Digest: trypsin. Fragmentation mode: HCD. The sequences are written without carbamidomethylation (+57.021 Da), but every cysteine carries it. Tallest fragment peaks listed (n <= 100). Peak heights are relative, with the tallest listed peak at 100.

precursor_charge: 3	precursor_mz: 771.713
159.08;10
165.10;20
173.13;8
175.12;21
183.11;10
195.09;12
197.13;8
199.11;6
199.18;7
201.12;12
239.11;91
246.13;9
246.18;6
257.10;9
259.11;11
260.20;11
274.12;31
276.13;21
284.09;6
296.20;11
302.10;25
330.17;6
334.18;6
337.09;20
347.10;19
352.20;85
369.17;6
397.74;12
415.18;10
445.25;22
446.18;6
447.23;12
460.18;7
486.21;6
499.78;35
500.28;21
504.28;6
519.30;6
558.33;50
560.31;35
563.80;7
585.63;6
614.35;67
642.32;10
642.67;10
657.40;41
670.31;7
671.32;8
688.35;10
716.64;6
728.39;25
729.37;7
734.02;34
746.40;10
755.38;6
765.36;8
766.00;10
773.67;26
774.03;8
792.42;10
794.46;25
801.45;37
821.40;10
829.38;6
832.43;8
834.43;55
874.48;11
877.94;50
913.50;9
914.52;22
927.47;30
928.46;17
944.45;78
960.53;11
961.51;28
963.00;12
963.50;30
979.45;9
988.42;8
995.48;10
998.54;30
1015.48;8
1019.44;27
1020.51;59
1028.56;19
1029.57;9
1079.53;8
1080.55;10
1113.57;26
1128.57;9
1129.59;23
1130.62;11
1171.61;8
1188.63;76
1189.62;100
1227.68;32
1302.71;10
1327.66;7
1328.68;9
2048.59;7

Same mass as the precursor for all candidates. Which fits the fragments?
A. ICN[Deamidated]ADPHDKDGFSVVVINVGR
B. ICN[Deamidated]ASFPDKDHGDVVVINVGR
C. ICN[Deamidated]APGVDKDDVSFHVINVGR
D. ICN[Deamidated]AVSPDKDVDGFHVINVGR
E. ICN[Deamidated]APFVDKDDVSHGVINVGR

(D)
In terms of matched b and y ions, the counts are 9 for A, 9 for B, 12 for C, 18 for D and 10 for E.

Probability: 0.99
Fragment annotation: 1020.51 is y19^2; 834.43 is y15^2; 558.33 is y5; 877.94 is y16^2; 657.40 is y6; 499.78 is y9^2; 734.02 is y20^3; 274.12 is b2; 998.54 is y9; 927.47 is y17^2; 1113.57 is y10; 728.39 is y13^2; 794.46 is y7; 445.25 is y4; 175.12 is y1; 347.10 is CN[Deamidated]A internal; 397.74 is y7^2; 963.00 is y18^2; 246.13 is a2; 460.18 is b4; 1327.66 is y12